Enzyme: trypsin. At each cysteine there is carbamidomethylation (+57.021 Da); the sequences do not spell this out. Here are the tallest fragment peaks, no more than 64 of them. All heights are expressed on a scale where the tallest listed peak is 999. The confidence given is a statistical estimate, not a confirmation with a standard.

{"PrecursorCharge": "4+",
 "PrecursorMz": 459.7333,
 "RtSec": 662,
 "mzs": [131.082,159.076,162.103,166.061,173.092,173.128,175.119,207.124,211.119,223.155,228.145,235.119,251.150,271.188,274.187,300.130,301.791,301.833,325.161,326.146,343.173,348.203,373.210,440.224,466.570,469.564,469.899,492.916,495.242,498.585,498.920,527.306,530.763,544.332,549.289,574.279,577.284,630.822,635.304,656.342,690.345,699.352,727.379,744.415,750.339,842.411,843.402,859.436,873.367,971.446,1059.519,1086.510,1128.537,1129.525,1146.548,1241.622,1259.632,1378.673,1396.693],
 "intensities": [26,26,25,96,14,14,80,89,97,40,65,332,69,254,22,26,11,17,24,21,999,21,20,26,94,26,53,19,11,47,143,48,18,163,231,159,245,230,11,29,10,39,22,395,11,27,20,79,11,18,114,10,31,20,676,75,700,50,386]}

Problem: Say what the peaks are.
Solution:
175.12 y1 +R
274.19 y2 +V
544.33 y4 +NR
744.42 y6 +AE
859.44 y7 +D
1059.52 y9 +AE
1146.55 y10 +S
1259.63 y11 +L
1396.69 y12 +H
498.59 y13^3 +P
228.15 b2 +AR
343.17 b3 +D
440.22 b4 +P
577.28 b5 +H
527.31 y4-NH3
656.34 y5-NH3
727.38 y6-NH3
842.41 y7-NH3
971.45 y8-NH3
1128.54 y10-H2O
1129.53 y10-NH3
1241.62 y11-H2O
1378.67 y12-H2O
211.12 b2-NH3
325.16 b3-H2O
326.15 b3-NH3
549.29 a5
131.08 int. SA-CO
159.08 int. SA
207.12 int. PH-CO
223.16 int. HL-CO
235.12 int. PH
251.15 int. HL
348.20 int. PHL

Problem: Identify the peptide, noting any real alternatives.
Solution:
1. ARDPHLSAEDAENRVR | confident, 99%

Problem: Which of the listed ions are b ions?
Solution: b2, b3, b4 and b5.